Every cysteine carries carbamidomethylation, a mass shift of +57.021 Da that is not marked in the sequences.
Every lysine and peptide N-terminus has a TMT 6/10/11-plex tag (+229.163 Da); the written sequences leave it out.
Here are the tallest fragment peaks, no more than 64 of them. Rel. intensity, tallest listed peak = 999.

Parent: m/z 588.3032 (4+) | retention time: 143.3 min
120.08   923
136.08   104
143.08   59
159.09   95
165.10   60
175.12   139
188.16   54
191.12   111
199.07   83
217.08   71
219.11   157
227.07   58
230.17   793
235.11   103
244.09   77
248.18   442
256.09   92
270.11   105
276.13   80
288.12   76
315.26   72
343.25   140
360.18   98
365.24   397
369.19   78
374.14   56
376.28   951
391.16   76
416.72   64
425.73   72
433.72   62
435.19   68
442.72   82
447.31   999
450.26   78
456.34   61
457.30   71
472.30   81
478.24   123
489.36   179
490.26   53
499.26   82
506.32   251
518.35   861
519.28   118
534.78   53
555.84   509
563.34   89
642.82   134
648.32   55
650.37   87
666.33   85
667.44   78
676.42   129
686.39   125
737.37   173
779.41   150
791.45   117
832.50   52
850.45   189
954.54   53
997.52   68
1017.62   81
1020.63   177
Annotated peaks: 376.28 (y(1)+); 447.31 (y(2)+); 518.35 (y(3)+); 676.42 (y(5)+); 791.45 (y(6)+); 343.25 (b(1)+); 506.32 (b(2)+); 563.34 (b(3)+); 650.37 (b(4)+); 779.41 (b(5)+); 850.45 (b(6)+); 997.52 (b(7)+); 315.26 (a(1)+); 143.08 (internal AA); 191.12 (internal AF-CO); 199.07 (internal SE-H2O); 217.08 (internal SE); 219.11 (internal AF); 244.09 (internal QD); 270.11 (internal SEA-H2O); 276.13 (internal FQ); 288.12 (internal SEA); 391.16 (internal DFQ); 435.19 (internal SEAF); 120.08 (immonium F); 136.08 (immonium Y); 230.17 (whole tag)
First choice: LYGSEAFATDFQDSAAAK [0.99]
Chemical formula: C100[13C]8H162N22[15N]2O34; Calculated monoisotopic mass: 2349.1894 Da; Mass error: -2.4 ppm; Explained intensity: 61%; Bonds covered: 12 of 17; Species: Homo sapiens; Measured neutral mass: 2349.184 Da

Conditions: Sample origin: Homo sapiens. Sample conditions: material: lung tissue; clinical group: never-smoker lung adenocarcinoma without EGFR or ALK alteration; extract: tryptic peptides, high-pH reversed-phase fraction, global proteome; fraction: 21. The enzyme used for digestion was trypsin. The instrument was Q Exactive, and the fragmentation method was HCD.